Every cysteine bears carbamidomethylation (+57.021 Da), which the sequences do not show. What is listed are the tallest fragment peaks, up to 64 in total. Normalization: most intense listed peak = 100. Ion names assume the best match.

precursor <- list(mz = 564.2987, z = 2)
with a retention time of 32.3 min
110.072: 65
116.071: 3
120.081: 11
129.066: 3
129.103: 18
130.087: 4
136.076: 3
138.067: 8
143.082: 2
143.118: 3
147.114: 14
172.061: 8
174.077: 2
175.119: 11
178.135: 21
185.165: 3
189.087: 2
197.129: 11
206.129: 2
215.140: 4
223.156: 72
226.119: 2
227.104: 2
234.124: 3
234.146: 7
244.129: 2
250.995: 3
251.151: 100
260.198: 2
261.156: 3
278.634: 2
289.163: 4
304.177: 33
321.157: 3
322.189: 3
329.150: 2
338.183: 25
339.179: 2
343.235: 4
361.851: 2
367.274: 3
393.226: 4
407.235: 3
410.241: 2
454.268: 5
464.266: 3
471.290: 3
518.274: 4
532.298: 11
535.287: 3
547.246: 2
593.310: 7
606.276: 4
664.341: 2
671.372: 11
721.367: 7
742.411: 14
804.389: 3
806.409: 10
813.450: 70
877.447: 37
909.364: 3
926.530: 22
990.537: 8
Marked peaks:
| m/z | ion |
|---|---|
| 147.11 | y1 |
| 260.20 | y2 |
| 407.24 | y3 |
| 535.29 | y4 |
| 664.34 | y5 |
| 806.41 | y7 |
| 877.45 | y8 |
| 990.54 | y9 |
| 251.15 | b2 |
| 322.19 | b3 |
| 393.23 | b4 |
| 464.27 | b5 |
| 593.31 | b6 |
| 721.37 | b7 |
| 129.10 | y1-H2O |
| 130.09 | y1-NH3 |
| 343.24 | y3-CH4SO |
| 518.27 | y4-NH3 |
| 671.37 | y6-CH4SO |
| 742.41 | y7-CH4SO |
| 813.45 | y8-CH4SO |
| 926.53 | y9-CH4SO |
| 304.18 | b3-H2O |
| 223.16 | a2 |
| 532.30 | precursor-CH4SO++ |
| 143.08 | internal-AA |
| 329.15 | internal-AEQ |
| 110.07 | immonium H |
Candidate: HLAAAEQM[+15.9949]LK
Est. probability: 0.99
Close rivals: nothing close
Elemental formula: C48H82N14O15S; Calculated mass: 1126.5805 Da; Intensity explained: 75%; Cleavages seen: 9 of 9; Observed mass: 1126.583 Da; Order not fixed by the main ion series: none

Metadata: Sample organism: Homo sapiens. Tandem mass spectra were obtained by HCD.